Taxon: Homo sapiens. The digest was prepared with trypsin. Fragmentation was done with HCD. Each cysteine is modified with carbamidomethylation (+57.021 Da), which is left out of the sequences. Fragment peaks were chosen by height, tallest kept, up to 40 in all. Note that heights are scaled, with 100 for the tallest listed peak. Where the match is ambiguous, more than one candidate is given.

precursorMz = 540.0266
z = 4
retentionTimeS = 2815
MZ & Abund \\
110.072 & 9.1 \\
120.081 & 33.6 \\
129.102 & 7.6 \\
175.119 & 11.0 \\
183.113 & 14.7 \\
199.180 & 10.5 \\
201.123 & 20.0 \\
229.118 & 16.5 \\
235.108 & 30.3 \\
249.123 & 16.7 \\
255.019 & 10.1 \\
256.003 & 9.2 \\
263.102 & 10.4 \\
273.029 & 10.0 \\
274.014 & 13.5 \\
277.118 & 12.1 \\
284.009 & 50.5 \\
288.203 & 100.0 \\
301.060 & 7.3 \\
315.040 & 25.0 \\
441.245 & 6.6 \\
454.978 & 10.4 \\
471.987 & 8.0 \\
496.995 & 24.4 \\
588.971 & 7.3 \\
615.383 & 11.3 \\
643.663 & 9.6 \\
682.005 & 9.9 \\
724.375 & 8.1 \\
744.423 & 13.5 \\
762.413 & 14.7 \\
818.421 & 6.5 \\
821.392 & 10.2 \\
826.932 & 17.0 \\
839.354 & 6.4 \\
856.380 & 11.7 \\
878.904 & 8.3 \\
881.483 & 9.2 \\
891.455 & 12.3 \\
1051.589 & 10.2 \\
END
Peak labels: 288.203 [y2+] | 120.081 [immonium F] | 235.108 [internal DF-CO] | 201.123 [a2+] | 826.932 [y14++] | 249.123 [internal FE-CO] | 229.118 [b2+] | 762.413 [y13++] | 744.423 [y6+] | 891.455 [y15++] | 277.118 [internal FE] | 615.383 [y5+] | 175.119 [y1+] | 263.102 [internal DF] | 1051.589 [y9+] | 682.005 [y17+++] | 643.663 [y16+++] | 881.483 [y7+] | 110.072 [immonium H] | 441.245 [y7++] | 818.421 [y14-NH3++]
Leading candidate: LDFEETENKGIHELVDIR [99%]
Elemental formula: C94H149N25O33; Matched intensity: 60%; Source protein: Bromodomain-containing protein 8 (BRD8, Q9H0E9); Protein positions: 485-502; Neutral mass: 2156.077 Da; Order not fixed by the main ion series: T6-K9, G10-I11, L14-D16